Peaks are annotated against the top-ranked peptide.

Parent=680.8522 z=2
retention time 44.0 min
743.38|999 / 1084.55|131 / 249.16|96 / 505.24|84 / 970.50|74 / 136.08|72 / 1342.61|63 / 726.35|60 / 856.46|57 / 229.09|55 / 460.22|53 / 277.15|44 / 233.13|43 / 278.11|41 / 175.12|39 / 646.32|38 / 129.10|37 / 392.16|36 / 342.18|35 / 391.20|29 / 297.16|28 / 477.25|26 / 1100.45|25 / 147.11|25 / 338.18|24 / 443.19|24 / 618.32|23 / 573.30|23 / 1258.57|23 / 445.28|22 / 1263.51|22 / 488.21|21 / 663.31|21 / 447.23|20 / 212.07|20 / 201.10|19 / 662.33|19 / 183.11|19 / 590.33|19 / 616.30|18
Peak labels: 175.12 (y1), 447.23 (y4), 646.32 (y6), 743.38 (y7), 856.46 (y8), 970.50 (y9), 1084.55 (y10), 277.15 (b2), 391.20 (b3), 505.24 (b4), 618.32 (b5), 726.35 (y7-17), 477.25 (y9-17^2), 488.21 (b4-17), 249.16 (a2), 590.33 (a5), 201.10 (NN-28 internal), 229.09 (NN internal), 278.11 (YN internal), 297.16 (PAQ internal), 342.18 (NNI internal), 392.16 (YNN internal), 136.08 (immonium Y)
Candidate peptides:
1. IYNNIPAQSNAR, confident
Modified residues: none
Elemental formula: C58H93N19O19
Theoretical neutral mass: 1359.6895 Da
Precursor error: +0.2 ppm
Matched intensity: 81%
Backbone bonds with an ion: 7 of 11
Neutral mass: 1359.690 Da
Residues the ladder does not order: I1-Y2, A7-Q8, S9-A11

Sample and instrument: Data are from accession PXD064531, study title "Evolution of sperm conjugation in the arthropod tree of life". Conditions of this sample: organism: Cuerna striata; material: spermatostyles (pooled from several males); extract: SDS-PAGE gel slice, in-gel tryptic digest; fraction: gel slice 2. The digesting enzyme was trypsin. Instrument: Orbitrap Fusion Lumos.